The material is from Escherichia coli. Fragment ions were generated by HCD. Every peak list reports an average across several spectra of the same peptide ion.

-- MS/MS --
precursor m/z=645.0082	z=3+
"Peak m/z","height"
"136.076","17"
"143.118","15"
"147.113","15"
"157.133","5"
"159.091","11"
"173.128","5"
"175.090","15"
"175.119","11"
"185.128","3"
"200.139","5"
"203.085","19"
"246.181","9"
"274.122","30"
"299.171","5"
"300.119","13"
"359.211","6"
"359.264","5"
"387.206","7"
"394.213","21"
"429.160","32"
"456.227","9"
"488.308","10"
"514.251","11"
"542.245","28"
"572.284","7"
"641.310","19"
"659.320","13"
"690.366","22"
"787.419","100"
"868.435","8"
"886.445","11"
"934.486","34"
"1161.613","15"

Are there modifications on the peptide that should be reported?
No reportable modification.

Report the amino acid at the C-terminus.
Lysine (K)

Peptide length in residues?
It contains 19 residues.

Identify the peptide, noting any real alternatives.
MAALGQSIGGIFPSDEIVK (secure, 99%)

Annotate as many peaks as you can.
147.113 is y1, 246.181 is y2, 359.264 is y3, 488.308 is y4, 690.366 is y6, 787.419 is y7, 394.213 is y7^2, 934.486 is y8, 1161.613 is y11, 203.085 is b2, 274.122 is b3, 387.206 is b4, 572.284 is b6, 659.320 is b7, 886.445 is b10, 641.310 is b7-H2O, 868.435 is b10-H2O, 175.090 is a2, 359.211 is a4, 157.133 is internal AL-CO, 185.128 is internal AL, 299.171 is internal LGQ, 300.119 is internal PSD, 429.160 is internal PSDE, 542.245 is internal PSDEI

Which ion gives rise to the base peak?
The signal at m/z 787.419 corresponds to y7, namely the last 7 residues (PSDEIVK), charge 1+.

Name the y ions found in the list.
y1, y2, y3, y4, y6, y7, y8 and y11.

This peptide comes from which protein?
Protein YciE (yciE, P21363), residues 77 to 95.